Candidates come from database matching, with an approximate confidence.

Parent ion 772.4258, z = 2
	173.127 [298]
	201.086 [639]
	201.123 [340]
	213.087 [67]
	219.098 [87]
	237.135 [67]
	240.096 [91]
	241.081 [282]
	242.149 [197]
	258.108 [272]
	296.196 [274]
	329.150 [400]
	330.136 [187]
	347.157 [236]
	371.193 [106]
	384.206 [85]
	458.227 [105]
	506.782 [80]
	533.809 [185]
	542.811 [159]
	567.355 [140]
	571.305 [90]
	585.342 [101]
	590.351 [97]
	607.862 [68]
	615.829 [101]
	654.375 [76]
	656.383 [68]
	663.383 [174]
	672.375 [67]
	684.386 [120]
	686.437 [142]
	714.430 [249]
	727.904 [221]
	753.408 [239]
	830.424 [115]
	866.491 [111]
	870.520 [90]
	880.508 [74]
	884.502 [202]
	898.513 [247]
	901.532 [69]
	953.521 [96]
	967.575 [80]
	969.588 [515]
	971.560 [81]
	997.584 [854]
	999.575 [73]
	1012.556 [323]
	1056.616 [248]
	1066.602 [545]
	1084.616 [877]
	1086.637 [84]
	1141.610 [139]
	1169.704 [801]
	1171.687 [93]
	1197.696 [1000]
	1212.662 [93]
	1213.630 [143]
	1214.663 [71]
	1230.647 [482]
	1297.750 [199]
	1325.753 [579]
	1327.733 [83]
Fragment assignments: y2 = 219.098; y3 = 347.157; y8 = 830.424; y11 = 1230.647; y11^2 = 615.829; y12^2 = 672.375; b2 = 201.123; b6 = 714.430; b8 = 898.513; b9 = 997.584; b10 = 1084.616; b10^2 = 542.811; b11 = 1197.696; b12 = 1325.753; b12^2 = 663.383; b13^2 = 727.904; y2-18 = 201.086; y11-17 = 1213.630; b3-18 = 296.196; b8-18 = 880.508; b10-18 = 1066.602; b10-18^2 = 533.809; b11-18^2 = 590.351; b12-18^2 = 654.375; a2 = 173.127; a6 = 686.437; a8 = 870.520; a9 = 969.588; a10 = 1056.616; a11 = 1169.704; internal-QE-18 = 240.096; internal-LQ = 242.149; internal-QE = 258.108; internal-LQE = 371.193; internal-SLQE = 458.227; internal-PRFPSV = 684.386
Peptide: LSLPRFPSVSLQEA (prob. 0.99)
Mods: none
Chemical formula: C70H114N18O21
Precursor mass error: -2.3 ppm
Intensity explained: 75%
Source protein: Proline-rich protein 4 (PRR4, Q16378)
Organism: Homo sapiens
Observed mass: 1542.837 Da
Order not fixed by the main ion series: L1-S2, P4-F6, P7-S8

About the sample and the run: Derived from Homo sapiens. Sample details: material: tear fluid; extract: endogenous peptides (10 kDa filtrate). Digestion enzyme: none used. The mass spectrometer used was Orbitrap Eclipse, with HCD as the fragmentation method.